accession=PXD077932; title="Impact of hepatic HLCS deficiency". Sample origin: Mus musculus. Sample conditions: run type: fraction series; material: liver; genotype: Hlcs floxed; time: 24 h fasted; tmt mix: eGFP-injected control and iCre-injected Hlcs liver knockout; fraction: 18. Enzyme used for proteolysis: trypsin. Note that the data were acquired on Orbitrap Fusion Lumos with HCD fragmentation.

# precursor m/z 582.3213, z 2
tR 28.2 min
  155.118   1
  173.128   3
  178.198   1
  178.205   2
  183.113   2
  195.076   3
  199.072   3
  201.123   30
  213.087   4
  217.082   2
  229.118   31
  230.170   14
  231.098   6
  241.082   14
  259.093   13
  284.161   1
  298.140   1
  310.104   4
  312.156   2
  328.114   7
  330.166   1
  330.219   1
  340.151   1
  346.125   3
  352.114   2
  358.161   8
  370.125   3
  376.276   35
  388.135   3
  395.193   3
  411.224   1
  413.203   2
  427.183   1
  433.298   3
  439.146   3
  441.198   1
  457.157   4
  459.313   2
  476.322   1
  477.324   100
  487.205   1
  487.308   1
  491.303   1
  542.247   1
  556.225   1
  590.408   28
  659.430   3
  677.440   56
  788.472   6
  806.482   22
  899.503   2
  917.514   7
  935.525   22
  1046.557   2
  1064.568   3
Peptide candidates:
#1 VEEESITK(tmt) (prob. 99%)
PTMs: a TMT 6/10/11-plex tag on K8; Intensity explained: 89%; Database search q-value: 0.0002; Residues the ladder does not order: none
Labelled peaks:
  155.118   1 "unknown"
  173.128   3 "unknown"
  178.198   1 "unknown"
  178.205   2 "unknown"
  183.113   2 "unknown"
  195.076   3 "unknown"
  199.072   3 "int(ES-H2O)"
  201.123   30 "a2"
  213.087   4 "unknown"
  217.082   2 "int(ES)"
  229.118   31 "b2"
  230.170   14 "cleaved tag"
  231.098   6 "int(EE-CO)"
  241.082   14 "int(EE-H2O)"
  259.093   13 "int(EE)"
  284.161   1 "unknown"
  298.140   1 "unknown"
  310.104   4 "unknown"
  312.156   2 "unknown"
  328.114   7 "int(EES-H2O)"
  330.166   1 "a3"
  330.219   1 "y4-H2O++"
  340.151   1 "b3-H2O"
  346.125   3 "int(EES)"
  352.114   2 "unknown"
  358.161   8 "b3"
  370.125   3 "int(EEE-H2O)"
  376.276   35 "y1"
  388.135   3 "int(EEE)"
  395.193   3 "unknown"
  411.224   1 "unknown"
  413.203   2 "unknown"
  427.183   1 "unknown"
  433.298   3 "unknown"
  439.146   3 "unknown"
  441.198   1 "unknown"
  457.157   4 "unknown"
  459.313   2 "y2-H2O"
  476.322   1 "unknown"
  477.324   100 "y2"
  487.205   1 "b4"
  487.308   1 "unknown"
  491.303   1 "unknown"
  542.247   1 "unknown"
  556.225   1 "b5-H2O"
  590.408   28 "y3"
  659.430   3 "y4-H2O"
  677.440   56 "y4"
  788.472   6 "y5-H2O"
  806.482   22 "y5"
  899.503   2 "unknown"
  917.514   7 "y6-H2O"
  935.525   22 "y6"
  1046.557   2 "y7-H2O"
  1064.568   3 "y7"